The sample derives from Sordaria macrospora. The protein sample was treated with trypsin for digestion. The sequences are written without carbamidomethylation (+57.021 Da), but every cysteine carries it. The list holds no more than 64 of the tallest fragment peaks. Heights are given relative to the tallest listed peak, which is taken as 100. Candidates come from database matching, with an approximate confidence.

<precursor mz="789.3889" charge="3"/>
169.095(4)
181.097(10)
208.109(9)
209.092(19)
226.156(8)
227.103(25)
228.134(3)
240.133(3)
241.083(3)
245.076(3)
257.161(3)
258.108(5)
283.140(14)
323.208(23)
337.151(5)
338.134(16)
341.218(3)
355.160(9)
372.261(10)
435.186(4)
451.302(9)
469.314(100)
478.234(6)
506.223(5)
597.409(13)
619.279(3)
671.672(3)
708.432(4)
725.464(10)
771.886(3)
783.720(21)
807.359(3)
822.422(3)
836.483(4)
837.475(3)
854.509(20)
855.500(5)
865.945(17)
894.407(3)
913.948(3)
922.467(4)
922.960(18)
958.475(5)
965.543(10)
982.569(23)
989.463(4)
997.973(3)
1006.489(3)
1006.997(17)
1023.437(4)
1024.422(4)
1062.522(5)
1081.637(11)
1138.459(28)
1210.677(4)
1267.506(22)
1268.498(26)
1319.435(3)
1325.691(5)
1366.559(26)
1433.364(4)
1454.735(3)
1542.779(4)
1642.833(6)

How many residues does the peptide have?
Its length is 21 residues.

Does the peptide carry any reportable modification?
Negative.

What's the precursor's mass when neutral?
2365.145 Da, from (m/z − 1.00728) × 3.

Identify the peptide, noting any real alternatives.
QPEPANSTSEDEVQEQKPPKK (99%)

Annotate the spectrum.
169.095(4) none
181.097(10) none
208.109(9) b2-H2O
209.092(19) b2-NH3
226.156(8) internal KP
227.103(25) internal PE
228.134(3) internal VQ
240.133(3) none
241.083(3) none
245.076(3) internal ED
257.161(3) internal QK
258.108(5) internal QE
283.140(14) internal PAN
323.208(23) internal KPP
337.151(5) b3-H2O
338.134(16) b3-NH3
341.218(3) none
355.160(9) b3
372.261(10) y3
435.186(4) b4-NH3
451.302(9) y4-H2O
469.314(100) y4
478.234(6) none
506.223(5) b5-NH3
597.409(13) y5
619.279(3) b6-H2O
671.672(3) none
708.432(4) y6-NH3
725.464(10) y6
771.886(3) none
783.720(21) prec-NH3^3
807.359(3) b8-H2O
822.422(3) none
836.483(4) none
837.475(3) y7-NH3
854.509(20) y7
855.500(5) none
865.945(17) none
894.407(3) b9-H2O
913.948(3) y16-NH3^2
922.467(4) y16^2
922.960(18) none
958.475(5) none
965.543(10) y8-NH3
982.569(23) y8
989.463(4) none
997.973(3) y18-NH3^2
1006.489(3) y18^2
1006.997(17) none
1023.437(4) b10-H2O
1024.422(4) b10-NH3
1062.522(5) y19-NH3^2
1081.637(11) y9
1138.459(28) b11-H2O
1210.677(4) y10
1267.506(22) b12-H2O
1268.498(26) b12-NH3
1319.435(3) none
1325.691(5) y11
1366.559(26) b13-H2O
1433.364(4) none
1454.735(3) y12
1542.779(4) none
1642.833(6) y14

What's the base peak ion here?
m/z 469.314 represents y4, namely the last 4 residues (PPKK), charge 1+.

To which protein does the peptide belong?
SGT1 protein (SMACR_03192, A0A8S9A196), residues 209 to 229.

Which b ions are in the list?
b3.

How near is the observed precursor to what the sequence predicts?
That is an error of +2.2 ppm, since the calculated m/z is 789.3872.